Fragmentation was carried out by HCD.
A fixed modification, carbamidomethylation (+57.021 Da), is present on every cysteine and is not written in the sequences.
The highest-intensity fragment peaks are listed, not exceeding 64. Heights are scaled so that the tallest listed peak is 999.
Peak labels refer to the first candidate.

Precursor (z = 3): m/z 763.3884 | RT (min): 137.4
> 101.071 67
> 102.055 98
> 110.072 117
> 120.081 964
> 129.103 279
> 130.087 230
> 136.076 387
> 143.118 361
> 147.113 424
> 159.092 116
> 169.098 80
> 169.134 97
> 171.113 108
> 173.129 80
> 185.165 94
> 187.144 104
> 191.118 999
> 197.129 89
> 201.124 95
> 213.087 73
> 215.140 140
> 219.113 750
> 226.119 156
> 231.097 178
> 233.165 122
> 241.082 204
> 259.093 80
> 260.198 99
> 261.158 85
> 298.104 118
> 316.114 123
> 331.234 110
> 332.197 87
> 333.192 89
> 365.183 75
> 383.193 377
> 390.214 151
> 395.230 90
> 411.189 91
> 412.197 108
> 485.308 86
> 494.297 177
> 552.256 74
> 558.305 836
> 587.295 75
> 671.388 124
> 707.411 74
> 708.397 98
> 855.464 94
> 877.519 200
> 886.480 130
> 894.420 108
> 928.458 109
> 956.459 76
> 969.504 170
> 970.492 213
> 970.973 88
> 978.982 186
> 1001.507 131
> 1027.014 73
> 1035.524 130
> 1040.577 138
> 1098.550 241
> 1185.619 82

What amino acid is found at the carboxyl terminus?
That is lysine (K).

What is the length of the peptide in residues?
21 residues.

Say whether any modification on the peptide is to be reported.
No, there is none to report.

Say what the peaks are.
| m/z | ion |
|---|---|
| 147.113 | y1 |
| 333.192 | y2 |
| 390.214 | y3 |
| 558.305 | y5 |
| 671.388 | y6 |
| 886.480 | y8 |
| 1001.507 | y9 |
| 1185.619 | y11 |
| 928.458 | y17(2+) |
| 978.982 | y18(2+) |
| 1035.524 | y19(2+) |
| 219.113 | b2 |
| 332.197 | b3 |
| 129.103 | y1-H2O |
| 130.087 | y1-NH3 |
| 1027.014 | y19-NH3(2+) |
| 191.118 | a2 |
| 169.098 | int. PA |
| 187.144 | int. IT-CO |
| 197.129 | int. IT-H2O |
| 215.140 | int. IT |
| 226.119 | int. PAG |
| 233.165 | int. FI-CO |
| 261.158 | int. FI |
| 412.197 | int. PAGW |
| 101.071 | imm. Q |
| 110.072 | imm. H |
| 120.081 | imm. F |
| 136.076 | imm. Y |
| 159.092 | imm. W |

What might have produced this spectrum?
AFITAQNHGYALDNTLPAGWK
Estimated confidence: 99%

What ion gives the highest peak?
The identity of the m/z 191.118 peak is a2: the first 2 residues (AF), charge 1+, minus CO.

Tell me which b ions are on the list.
b2 and b3.

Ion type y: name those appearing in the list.
y1, y2, y3, y5, y6, y8, y9, y11, y17, y18 and y19.

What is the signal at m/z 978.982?
The peak at m/z 978.982 is y18(2+): the last 18 residues (TAQNHGYALDNTLPAGWK), charge 2+.